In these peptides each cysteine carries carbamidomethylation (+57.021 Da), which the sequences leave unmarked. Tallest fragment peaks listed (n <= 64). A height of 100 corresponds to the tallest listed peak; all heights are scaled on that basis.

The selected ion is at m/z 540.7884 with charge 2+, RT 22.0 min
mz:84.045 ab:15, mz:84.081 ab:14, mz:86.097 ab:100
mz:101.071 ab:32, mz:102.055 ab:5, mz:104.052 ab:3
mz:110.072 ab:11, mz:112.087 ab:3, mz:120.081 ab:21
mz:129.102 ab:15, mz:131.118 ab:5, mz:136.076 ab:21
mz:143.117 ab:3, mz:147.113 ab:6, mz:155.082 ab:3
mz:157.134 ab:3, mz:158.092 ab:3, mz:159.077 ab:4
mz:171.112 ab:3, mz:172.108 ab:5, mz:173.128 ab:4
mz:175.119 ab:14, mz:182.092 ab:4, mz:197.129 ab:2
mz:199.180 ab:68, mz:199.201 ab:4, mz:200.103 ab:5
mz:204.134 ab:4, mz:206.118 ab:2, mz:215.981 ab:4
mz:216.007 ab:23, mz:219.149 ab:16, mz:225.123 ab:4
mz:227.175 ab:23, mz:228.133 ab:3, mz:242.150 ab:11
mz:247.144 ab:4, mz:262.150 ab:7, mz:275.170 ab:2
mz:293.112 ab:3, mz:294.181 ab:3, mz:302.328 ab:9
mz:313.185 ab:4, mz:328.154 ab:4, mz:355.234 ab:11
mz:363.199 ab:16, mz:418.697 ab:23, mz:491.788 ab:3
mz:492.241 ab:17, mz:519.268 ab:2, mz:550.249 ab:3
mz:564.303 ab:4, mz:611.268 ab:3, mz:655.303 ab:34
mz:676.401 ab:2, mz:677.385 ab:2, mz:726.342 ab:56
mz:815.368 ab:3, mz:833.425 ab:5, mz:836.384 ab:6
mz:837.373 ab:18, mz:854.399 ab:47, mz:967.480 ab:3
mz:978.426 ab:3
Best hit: LLQAYETSR, probability 99%
Modifications: none; Calculated mass: 1079.5611 Da; Precursor error: +1.0 ppm; Explained intensity: 73%; Order not shown by the fragments: none
Labelled peaks: imm(L/I) at 86.097; a2 at 199.180; y6 at 726.342; y7 at 854.399; y5 at 655.303; imm(Q) at 101.071; y7-H2O²⁺ at 418.697; b2 at 227.175; imm(Y) at 136.076; y7-NH3 at 837.373; y4 at 492.241; y3 at 363.199; imm(E-H2O) at 84.045; y1 at 175.119; LQ internal at 242.150; b3 at 355.234; y2 at 262.150; y7-H2O at 836.384; imm(E) at 102.055; QA internal at 200.103; QA-CO internal at 172.108; y5²⁺ at 328.154; LQA internal at 313.185; y1-NH3 at 158.092; imm(R-NH3) at 112.087; y8 at 967.480; YE internal at 293.112

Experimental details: Material from Giardia duodenalis assemblage B was analysed. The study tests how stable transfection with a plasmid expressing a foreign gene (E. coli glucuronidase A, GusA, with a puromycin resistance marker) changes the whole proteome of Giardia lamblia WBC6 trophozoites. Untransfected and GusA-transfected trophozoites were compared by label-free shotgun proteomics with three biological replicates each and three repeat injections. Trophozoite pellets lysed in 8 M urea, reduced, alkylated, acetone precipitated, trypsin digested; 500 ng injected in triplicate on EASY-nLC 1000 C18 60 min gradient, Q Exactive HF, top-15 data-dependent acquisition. Experimental condition: strain: WBC6; material: trophozoites; genotype: wild type (untransfected); medium: modified TYI-S-33. Protein cleavage by trypsin. Instrument: Q Exactive HF; fragmentation: HCD.